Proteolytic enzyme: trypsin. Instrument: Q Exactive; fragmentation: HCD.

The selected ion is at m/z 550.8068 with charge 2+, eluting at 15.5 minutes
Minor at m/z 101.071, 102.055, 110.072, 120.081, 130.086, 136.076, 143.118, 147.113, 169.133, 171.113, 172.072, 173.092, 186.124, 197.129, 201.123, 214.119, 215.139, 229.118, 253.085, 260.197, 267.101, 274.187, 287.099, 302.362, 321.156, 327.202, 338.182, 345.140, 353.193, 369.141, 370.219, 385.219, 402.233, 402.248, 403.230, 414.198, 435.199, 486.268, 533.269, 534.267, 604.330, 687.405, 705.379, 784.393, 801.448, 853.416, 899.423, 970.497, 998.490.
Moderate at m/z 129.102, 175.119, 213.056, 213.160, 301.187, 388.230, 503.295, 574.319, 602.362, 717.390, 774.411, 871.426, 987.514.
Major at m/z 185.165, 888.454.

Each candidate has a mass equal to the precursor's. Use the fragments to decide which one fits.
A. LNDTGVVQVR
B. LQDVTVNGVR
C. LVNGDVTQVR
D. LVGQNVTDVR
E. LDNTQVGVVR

LVNGDVTQVR, choice C.

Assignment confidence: 99%
Peak annotations: imm. Q (101.071), int(NG) (172.072), y1 (175.119), a2 (185.165), int(VN-CO) (186.124), int(VT) (201.123), b2 (213.160), int(VN) (214.119), y2 (274.187), int(NGD) (287.099), b3 (327.202), y3-NH3 (385.219), y3 (402.248), y4-NH3 (486.268), y4 (503.295), y5 (602.362), y6 (717.390), y7 (774.411), y8-NH3 (871.426), y8 (888.454), y9-NH3 (970.497), y9 (987.514)